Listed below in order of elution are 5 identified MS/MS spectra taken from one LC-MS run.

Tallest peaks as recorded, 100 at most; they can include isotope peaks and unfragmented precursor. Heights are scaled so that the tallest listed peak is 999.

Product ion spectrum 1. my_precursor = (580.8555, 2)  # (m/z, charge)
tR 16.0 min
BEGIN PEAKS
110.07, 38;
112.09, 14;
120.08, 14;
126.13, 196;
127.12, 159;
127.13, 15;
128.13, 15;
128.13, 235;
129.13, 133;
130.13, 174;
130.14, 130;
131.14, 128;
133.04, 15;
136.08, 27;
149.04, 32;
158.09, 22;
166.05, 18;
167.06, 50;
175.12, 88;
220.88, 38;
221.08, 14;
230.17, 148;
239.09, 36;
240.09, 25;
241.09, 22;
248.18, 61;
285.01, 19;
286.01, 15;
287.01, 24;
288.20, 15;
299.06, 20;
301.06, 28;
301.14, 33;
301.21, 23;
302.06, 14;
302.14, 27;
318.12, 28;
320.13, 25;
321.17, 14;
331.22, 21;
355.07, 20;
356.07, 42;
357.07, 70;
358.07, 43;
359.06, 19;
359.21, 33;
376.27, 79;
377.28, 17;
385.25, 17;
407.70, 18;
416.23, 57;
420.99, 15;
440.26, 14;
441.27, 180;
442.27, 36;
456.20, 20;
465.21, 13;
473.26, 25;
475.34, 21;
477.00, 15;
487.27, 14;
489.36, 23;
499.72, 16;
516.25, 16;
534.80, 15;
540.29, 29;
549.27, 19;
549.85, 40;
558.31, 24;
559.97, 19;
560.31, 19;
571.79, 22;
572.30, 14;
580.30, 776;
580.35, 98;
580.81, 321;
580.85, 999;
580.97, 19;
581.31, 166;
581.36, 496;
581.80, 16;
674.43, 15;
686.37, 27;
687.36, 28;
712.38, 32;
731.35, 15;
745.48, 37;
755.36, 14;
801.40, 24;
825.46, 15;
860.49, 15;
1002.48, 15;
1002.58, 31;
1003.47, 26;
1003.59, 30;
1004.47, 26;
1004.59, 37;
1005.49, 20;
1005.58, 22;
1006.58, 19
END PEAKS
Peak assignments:
376.27 → y1 +K(+229.16)
475.34 → y2 +V
674.43 → y4 +AQ
745.48 → y5 +A
860.49 → y6 +D
301.21 → b1 +(+229.16)-A
416.23 → b2 +D
487.27 → b3 +A
558.31 → b4 +A
686.37 → b5 +Q
580.85 → precursor^2
230.17 → whole tag
126.13 → reporter
127.12 → reporter
127.13 → reporter
128.13 → reporter
128.13 → reporter
129.13 → reporter
130.13 → reporter
130.14 → reporter
131.14 → reporter
377.28 → y1 13C
581.36 → precursor^2 13C
Likeliest peptide: (+229.16)-ADAAQVK(+229.16)
Certainty: highly likely

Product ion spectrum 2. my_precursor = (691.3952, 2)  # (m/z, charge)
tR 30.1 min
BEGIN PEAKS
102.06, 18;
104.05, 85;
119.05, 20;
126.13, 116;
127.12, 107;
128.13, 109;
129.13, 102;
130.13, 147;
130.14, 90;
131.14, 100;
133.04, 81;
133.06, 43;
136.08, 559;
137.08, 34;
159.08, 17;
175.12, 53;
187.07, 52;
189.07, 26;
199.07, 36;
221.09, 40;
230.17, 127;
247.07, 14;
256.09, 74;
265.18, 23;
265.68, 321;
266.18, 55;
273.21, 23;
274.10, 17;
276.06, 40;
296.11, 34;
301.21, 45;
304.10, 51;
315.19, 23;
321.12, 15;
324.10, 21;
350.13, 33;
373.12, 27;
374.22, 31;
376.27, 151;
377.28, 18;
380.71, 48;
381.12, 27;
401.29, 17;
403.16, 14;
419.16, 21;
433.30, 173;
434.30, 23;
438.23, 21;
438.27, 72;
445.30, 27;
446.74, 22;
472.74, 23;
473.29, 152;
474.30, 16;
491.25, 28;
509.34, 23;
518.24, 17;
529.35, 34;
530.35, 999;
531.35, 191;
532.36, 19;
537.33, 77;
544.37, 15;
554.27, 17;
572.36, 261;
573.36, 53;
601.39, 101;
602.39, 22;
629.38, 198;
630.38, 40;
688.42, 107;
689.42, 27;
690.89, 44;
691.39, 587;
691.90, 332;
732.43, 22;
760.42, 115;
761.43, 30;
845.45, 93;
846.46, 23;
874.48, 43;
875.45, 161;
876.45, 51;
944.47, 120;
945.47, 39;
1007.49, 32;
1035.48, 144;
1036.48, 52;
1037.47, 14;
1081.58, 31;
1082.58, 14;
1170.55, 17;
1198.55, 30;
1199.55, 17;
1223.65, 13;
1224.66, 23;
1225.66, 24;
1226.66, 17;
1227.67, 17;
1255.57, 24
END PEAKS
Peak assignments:
175.12 → y1 +R
401.29 → y3 +IL
845.45 → y7
1081.58 → y9 +HV
301.21 → b1 +(+229.16)-A
438.27 → b2 +H
537.33 → b3 +V
491.25 → b7^2
273.21 → a1
509.34 → a3
691.39 → precursor^2
102.06 → immonium E
104.05 → immonium M
230.17 → whole tag
126.13 → reporter
127.12 → reporter
128.13 → reporter
129.13 → reporter
130.13 → reporter
130.14 → reporter
131.14 → reporter
691.90 → precursor^2 13C
846.46 → y7 13C
1082.58 → y9 13C
Likeliest peptide: (+229.16)-AHVPMSEILR
Certainty: highly likely
Likely also present: (+229.16)-GSVVGMDC(+57.02)YGESAPGK(+229.16) (3+), giving b2 374.22, y1 376.27, y2 433.30, b3 473.29, y3 530.35, b4 572.36, y4 601.39, b5 629.38, y5 688.42, b6 760.42, y7 874.48, b7 875.45, b8 1035.48, b9 1198.55, b10 1255.57

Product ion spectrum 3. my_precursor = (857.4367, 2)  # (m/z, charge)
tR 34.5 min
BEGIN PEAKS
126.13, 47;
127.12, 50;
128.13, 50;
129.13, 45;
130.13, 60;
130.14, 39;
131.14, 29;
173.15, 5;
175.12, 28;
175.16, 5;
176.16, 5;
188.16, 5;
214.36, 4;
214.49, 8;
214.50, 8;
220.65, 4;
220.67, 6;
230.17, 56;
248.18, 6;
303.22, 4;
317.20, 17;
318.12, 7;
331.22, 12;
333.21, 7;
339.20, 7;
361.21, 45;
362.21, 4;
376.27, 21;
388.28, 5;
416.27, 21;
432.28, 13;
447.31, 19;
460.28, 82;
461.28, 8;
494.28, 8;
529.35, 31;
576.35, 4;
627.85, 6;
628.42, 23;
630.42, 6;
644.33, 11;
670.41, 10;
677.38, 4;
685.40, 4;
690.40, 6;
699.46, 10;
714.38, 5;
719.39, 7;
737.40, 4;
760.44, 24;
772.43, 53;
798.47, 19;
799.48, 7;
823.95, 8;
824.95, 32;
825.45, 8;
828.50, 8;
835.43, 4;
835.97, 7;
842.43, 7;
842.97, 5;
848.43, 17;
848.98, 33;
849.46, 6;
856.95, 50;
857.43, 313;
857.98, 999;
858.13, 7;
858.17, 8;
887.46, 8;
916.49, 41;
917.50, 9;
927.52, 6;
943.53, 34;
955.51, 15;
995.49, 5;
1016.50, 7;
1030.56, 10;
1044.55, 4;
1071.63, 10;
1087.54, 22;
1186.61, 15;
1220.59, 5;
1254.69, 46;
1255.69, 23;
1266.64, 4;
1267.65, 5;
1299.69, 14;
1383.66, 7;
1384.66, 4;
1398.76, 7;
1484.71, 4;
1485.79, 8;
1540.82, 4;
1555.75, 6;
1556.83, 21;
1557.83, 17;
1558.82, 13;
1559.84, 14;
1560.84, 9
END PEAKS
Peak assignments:
175.12 → y1 +R
719.39 → y6
848.43 → y7 +E
1220.59 → y11
1383.66 → y12 +Y
331.22 → b1 +(+229.16)-T
494.28 → b2 +Y
737.40 → b5 +GSV
995.49 → b7 +EE
1266.64 → b10 +SLA
318.12 → y2-NH3
303.22 → a1
230.17 → whole tag
126.13 → reporter
127.12 → reporter
128.13 → reporter
129.13 → reporter
130.13 → reporter
130.14 → reporter
131.14 → reporter
1267.65 → b10 13C
1384.66 → y12 13C
Likeliest peptide: (+229.16)-TYGSVEESLALC(+57.02)R
Certainty: highly likely

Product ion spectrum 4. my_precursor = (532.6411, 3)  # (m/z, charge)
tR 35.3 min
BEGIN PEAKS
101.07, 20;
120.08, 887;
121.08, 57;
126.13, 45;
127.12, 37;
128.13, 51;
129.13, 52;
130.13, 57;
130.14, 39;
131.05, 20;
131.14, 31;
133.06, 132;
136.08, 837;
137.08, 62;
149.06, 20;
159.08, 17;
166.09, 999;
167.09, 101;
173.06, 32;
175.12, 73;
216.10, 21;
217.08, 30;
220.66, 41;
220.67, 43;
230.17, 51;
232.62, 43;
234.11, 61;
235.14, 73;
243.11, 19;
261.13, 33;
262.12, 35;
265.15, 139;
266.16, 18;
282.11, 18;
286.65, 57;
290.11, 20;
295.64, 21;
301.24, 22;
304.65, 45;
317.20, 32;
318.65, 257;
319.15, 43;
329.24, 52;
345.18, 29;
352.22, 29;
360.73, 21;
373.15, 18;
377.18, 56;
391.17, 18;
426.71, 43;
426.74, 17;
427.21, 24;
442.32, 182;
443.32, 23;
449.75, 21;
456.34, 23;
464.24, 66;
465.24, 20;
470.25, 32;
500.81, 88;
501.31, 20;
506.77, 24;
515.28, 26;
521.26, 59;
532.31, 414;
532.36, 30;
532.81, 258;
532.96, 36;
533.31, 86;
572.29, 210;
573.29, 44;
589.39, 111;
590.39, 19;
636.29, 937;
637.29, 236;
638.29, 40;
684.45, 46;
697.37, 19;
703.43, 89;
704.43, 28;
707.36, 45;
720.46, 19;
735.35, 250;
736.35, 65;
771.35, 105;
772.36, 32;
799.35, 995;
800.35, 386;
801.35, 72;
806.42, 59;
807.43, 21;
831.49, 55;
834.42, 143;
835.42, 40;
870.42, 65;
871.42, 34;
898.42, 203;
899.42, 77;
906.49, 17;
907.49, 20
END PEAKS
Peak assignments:
175.12 → y1 +R
470.25 → y4 +ASH
697.37 → y7 +GGL
456.34 → b2 +(+229.16)-LL
684.45 → b4 +LD
230.17 → whole tag
126.13 → reporter
127.12 → reporter
128.13 → reporter
129.13 → reporter
130.13 → reporter
130.14 → reporter
131.14 → reporter
Likeliest peptide: (+229.16)-LLLDAGSGGLASHR
Certainty: highly likely

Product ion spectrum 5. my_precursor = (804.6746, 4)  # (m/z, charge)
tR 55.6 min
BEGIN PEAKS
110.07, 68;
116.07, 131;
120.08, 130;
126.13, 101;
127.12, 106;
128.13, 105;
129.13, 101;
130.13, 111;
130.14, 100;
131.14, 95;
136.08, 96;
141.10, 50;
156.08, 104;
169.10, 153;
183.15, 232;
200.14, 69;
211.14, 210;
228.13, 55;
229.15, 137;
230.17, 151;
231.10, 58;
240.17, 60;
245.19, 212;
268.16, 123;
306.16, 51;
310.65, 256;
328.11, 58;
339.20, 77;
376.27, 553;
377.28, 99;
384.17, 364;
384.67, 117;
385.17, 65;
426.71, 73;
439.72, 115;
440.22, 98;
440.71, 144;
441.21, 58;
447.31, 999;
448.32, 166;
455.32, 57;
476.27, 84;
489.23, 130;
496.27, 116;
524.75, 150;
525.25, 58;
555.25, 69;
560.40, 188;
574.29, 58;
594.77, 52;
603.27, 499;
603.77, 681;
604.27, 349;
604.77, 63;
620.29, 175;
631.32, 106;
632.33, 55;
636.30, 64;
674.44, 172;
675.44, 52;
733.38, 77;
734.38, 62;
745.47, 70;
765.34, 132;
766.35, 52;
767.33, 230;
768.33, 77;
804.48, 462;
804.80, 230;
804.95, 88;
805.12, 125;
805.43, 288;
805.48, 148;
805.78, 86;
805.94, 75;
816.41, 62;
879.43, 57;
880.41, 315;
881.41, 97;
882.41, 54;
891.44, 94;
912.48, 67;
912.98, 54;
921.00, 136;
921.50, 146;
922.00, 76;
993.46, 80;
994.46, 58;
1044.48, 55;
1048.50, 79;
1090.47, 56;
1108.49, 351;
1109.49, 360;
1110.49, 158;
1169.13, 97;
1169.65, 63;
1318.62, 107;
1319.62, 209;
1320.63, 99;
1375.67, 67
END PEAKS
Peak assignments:
376.27 → y1 +K(+229.16)
447.31 → y2 +A
560.40 → y3 +L
674.44 → y4 +N
745.47 → y5 +A
496.27 → y12^3
921.00 → y15^2 +PWA
620.29 → b3 +(+229.16)-NEM(+15.99)
767.33 → b4 +M(+15.99)
880.41 → b5 +L
1048.50 → b7 +PA
1375.67 → b10 +VLD
912.48 → y15-NH3^2
816.41 → b5-CH4SO
1319.62 → b22-H2O^2
268.16 → internal PAV
110.07 → immonium H
136.08 → immonium Y
230.17 → whole tag
126.13 → reporter
127.12 → reporter
128.13 → reporter
129.13 → reporter
130.13 → reporter
130.14 → reporter
131.14 → reporter
377.28 → y1 13C
448.32 → y2 13C
675.44 → y4 13C
768.33 → b4 13C
881.41 → b5 13C
882.41 → b5 13C2
912.98 → y15-NH3^2 13C
921.50 → y15^2 13C
922.00 → y15^2 13C2
Likeliest peptide: (+229.16)-NEM(+15.99)M(+15.99)LPAVLDPWAGHALYEAANLAK(+229.16)
Certainty: almost certain

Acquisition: The biological source of the sample is Oceanidesulfovibrio marinus. Recorded for this sample: run type: fraction series; strain: CS1; material: cells. Digestion protease: trypsin. How were the spectra acquired? On Q Exactive Plus, using HCD.